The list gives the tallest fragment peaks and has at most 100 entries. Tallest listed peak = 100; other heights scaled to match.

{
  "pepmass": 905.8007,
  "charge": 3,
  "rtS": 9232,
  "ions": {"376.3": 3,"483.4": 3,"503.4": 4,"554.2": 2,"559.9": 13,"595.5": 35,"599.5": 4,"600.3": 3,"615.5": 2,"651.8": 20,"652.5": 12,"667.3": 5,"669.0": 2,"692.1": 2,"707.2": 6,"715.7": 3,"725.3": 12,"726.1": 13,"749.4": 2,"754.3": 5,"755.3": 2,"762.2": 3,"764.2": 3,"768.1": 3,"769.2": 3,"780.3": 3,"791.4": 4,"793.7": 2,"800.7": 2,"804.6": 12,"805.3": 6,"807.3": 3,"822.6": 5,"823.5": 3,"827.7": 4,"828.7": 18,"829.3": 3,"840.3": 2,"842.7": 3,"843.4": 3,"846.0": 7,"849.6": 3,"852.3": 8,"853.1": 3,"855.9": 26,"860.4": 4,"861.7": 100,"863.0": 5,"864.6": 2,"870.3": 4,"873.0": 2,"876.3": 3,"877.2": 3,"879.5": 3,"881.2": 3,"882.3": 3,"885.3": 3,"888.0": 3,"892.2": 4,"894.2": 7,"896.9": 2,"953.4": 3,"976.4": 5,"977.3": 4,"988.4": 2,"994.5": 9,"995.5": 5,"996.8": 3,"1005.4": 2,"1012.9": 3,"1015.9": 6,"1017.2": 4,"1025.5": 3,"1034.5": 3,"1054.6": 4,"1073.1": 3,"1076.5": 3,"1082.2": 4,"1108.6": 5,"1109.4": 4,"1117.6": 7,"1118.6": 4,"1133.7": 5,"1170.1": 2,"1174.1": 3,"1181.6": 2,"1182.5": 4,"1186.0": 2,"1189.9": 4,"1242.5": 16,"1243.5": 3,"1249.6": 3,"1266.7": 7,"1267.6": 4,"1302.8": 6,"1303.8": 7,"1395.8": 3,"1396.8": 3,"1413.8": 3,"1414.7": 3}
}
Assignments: y4 = 483.4, y9 = 994.5, y10 +N = 1108.6, y12 +GT = 1266.7, y13 +F = 1413.8, y16(2+) +LAI = 855.9, b5 = 749.4, b8(2+) +QQL = 559.9, b9(2+) +A = 595.5, b10 +I = 1302.8, b11(2+) +F = 725.3, b13(2+) +GT = 804.6, b14(2+) +N = 861.7, b21(2+) = 1242.5, y8-H2O = 879.5, b14-H2O(2+) = 852.3, y9 iso1 = 995.5, y12 iso1 = 1267.6, y13 iso1 = 1414.7
Interpretation: (tmt)-DSPYGQQLAIFGTNPTEIAHLVD (prob. 99%)
Formula: C119[13C]4H188N29[15N]O39 | Theoretical neutral mass: 2714.3755 Da | Mass error: +1.8 ppm | Cleavages seen: 10 of 22 | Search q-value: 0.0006 | Specificity: one end was not made by the enzyme | Order not shown by the fragments: D1-G5, G12-T13, P15-A19, H20-L21, V22-D23

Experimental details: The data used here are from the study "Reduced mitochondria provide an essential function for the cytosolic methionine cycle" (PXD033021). Organism: Paratrimastix pyriformis. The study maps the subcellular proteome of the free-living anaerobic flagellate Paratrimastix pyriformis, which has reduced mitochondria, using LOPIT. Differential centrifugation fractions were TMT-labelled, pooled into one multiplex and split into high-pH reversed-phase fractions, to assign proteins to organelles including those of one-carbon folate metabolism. Sample details: material: cells; tmt channels: differential centrifugation subcellular fractions (LOPIT). The proteins underwent trypsin digestion. Instrument and fragmentation method: Orbitrap Fusion, CID. Fragment m/z values are accurate only to about 0.5.